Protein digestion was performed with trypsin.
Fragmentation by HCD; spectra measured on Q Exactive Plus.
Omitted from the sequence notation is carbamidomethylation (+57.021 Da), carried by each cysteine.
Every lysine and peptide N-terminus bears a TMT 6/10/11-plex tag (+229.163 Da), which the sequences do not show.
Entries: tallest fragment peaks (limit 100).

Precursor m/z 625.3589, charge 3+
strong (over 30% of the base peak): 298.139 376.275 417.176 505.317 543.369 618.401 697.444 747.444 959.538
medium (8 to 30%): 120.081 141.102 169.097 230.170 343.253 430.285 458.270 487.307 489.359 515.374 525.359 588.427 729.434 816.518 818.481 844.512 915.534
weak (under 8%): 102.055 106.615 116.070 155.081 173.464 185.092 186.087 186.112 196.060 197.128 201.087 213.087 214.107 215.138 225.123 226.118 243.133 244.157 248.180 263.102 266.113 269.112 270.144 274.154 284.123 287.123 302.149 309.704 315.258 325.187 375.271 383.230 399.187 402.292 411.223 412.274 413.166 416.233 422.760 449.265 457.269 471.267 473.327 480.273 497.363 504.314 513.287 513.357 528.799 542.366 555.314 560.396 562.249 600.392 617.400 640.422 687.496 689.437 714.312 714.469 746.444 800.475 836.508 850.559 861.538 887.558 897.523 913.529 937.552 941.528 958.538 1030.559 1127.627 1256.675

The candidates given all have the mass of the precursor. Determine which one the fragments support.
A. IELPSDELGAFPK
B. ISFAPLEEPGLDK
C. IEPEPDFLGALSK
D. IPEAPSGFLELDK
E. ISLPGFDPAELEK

Best fit: E

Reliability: very strong
Annotation:
102.055: immonium E
120.081: immonium F
141.102: internal PA-CO
155.081: internal PG
169.097: internal PA
185.092: internal DP-CO
201.087: internal AE
213.087: internal DP
215.138: internal EL-CO
225.123: internal EL-H2O
230.170: cleaved tag
243.133: internal EL
244.157: y2-H2O 2+
263.102: internal FD
284.123: internal DPA
298.139: internal PAE
302.149: internal PGF
309.704: y3 2+
315.258: a1
343.253: b1
376.275: y1
402.292: a2
411.223: internal PAEL
412.274: b2-H2O
413.166: internal DPAE
417.176: internal PGFD
430.285: b2
449.265: y6-H2O 2+
458.270: y6 2+
487.307: y2-H2O
505.317: y2
515.374: a3
525.359: b3-H2O
543.369: b3
600.392: y3-H2O
618.401: y3
640.422: b4
697.444: b5
729.434: y4-H2O
747.444: y4
800.475: y5-H2O
816.518: a6
818.481: y5
844.512: b6
897.523: y6-H2O
915.534: y6
941.528: b7-H2O
959.538: b7
1030.559: y7
1127.627: b9
1256.675: b10